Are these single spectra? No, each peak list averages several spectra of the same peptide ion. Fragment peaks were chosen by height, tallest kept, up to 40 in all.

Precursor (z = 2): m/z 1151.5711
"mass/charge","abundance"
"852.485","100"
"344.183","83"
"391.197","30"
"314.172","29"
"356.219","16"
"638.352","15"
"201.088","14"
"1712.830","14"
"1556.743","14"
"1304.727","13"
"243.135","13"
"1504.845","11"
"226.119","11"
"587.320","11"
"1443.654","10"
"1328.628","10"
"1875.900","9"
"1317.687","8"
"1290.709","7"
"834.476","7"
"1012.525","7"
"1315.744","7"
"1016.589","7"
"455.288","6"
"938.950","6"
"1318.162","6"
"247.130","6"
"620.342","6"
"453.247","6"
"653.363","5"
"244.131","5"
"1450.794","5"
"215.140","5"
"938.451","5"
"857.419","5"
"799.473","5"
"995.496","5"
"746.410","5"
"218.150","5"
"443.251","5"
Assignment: AELLYGVIDNSDFYRNDVAK
Assignment confidence: high, 90%
Mods: none | Formula: C103H156N26O34 | Monoisotopic mass: 2301.1277 Da | Protein match: Phosphoserine aminotransferase (serC, P23721) | Residues: 273-292 | Taxon: Escherichia coli | Residues whose order the peaks leave open: A1-E2, G6-V7, N10-D12, F13-V18, A19-K20
Fragment assignments:
201.088 → b(2)
218.150 → y(2)
314.172 → b(3)
356.219 → ELL internal
746.410 → b(7)
938.451 → y(16)++
938.950 → y(16)++ iso1
995.496 → y(8)-NH3
1012.525 → y(8)
1328.628 → y(11)
1443.654 → y(12)
1556.743 → y(13)
1712.830 → y(15)
1875.900 → y(16)

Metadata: Origin (species): Escherichia coli. Fragmentation = HCD.